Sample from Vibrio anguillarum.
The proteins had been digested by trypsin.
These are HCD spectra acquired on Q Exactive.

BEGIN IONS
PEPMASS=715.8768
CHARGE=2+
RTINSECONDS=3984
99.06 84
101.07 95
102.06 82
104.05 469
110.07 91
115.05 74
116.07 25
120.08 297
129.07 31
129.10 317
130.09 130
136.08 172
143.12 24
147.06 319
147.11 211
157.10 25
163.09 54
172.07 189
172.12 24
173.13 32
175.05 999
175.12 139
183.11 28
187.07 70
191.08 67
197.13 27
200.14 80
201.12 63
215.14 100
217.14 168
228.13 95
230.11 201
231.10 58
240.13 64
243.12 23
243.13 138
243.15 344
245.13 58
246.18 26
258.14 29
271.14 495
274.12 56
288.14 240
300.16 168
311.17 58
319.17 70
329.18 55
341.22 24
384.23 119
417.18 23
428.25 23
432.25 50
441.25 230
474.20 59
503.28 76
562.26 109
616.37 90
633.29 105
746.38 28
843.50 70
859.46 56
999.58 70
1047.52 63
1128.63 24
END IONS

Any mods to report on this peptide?
Yes. Modification entry: carbamylation on the N-terminus.

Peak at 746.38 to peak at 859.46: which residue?
For a gap of 113.08, the match is leucine or isoleucine (L/I), with residue mass 113.08.

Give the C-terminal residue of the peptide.
R = arginine.

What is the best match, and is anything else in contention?
(+43.01)-AGVLGMILAGGEGSR
Estimated probability: 90%

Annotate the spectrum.
271.14 [b3+], 104.05 [M immonium], 243.15 [a3+], 441.25 [b5+], 172.07 [b2+], 175.12 [y1+], 384.23 [b4+], 562.26 [y6+], 633.29 [y7+], 102.06 [E immonium], 115.05 [b1+], 319.17 [y3+], 1047.52 [y11+], 859.46 [y9+], 746.38 [y8+]

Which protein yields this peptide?
Glucose-1-phosphate adenylyltransferase (glgC, A0AAW4B7B9), residues 2 to 16.